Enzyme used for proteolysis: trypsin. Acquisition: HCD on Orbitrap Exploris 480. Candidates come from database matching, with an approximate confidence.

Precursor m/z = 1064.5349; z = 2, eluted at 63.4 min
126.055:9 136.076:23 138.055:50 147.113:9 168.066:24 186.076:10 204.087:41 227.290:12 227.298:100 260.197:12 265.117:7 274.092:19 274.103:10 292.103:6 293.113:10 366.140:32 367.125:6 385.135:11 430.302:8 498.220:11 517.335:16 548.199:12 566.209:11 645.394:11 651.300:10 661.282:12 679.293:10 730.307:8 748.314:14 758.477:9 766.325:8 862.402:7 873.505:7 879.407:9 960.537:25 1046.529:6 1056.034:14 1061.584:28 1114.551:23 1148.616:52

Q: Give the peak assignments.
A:
ion	m/z
y1 +K	147.113
y2 +I	260.197
y4 +GI	430.302
y5 +S	517.335
y6 +Q	645.394
y7 +L	758.477
y8 +D	873.505
y9 +S	960.537
y10 +T	1061.584
y11 +S	1148.616
b2 +YE	293.113
b5 +DGT	566.209
b6 +L	679.293
b7 +S	766.325
b8 +L	879.407
b5-H2O	548.199
b6-H2O	661.282
b7-H2O	748.314
a2	265.117
a6	651.300
int DGT	274.103
Imm-Y	136.076

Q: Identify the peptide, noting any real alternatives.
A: YEDGTLSLTSTSDLQSGIIK (very strong, 99%)

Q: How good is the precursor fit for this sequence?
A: From the calculated m/z, 1064.5364, an error of -1.4 ppm follows.

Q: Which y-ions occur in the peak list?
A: y1, y2, y4, y5, y6, y7, y8, y9, y10 and y11.